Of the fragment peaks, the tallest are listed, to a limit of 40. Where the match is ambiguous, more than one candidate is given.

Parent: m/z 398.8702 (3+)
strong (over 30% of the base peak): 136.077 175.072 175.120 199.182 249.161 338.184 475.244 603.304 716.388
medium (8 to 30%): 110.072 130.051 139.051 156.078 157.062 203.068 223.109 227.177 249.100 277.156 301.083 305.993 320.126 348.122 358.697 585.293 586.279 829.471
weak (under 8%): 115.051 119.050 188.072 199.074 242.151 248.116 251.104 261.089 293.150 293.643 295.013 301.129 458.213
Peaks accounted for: 175.120 [y1 +R], 338.184 [y2 +Y], 475.244 [y3 +H], 603.304 [y4 +Q], 716.388 [y5 +I], 358.697 [y5²⁺], 829.471 [y6 +L], 203.068 [b2 +N(+0.98)S], 458.213 [y3-NH3], 585.293 [y4-H2O], 586.279 [y4-NH3], 293.643 [y4-NH3²⁺], 348.122 [b3-H2O], 175.072 [a2], 199.182 [internal LI-CO], 223.109 [internal SY-CO], 227.177 [internal LI], 242.151 [internal IQ], 249.161 [internal YL-CO], 251.104 [internal SY], 277.156 [internal YL], 301.129 [internal HY], 110.072 [imm H], 136.077 [imm Y]
Likeliest peptide: N(+0.98)SYLIQHYR (high, 99%)
Formula: C54H79N15O16
Theoretical neutral mass: 1193.5829 Da
Precursor error: +4.9 ppm
Explained intensity: 81%
Bond coverage: 7 of 8
Source protein: Zinc finger imprinted 2 (ZIM2, Q9NZV7)

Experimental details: The specimen is from Homo sapiens. For digestion, trypsin was used. The technique used to fragment the peptides was HCD.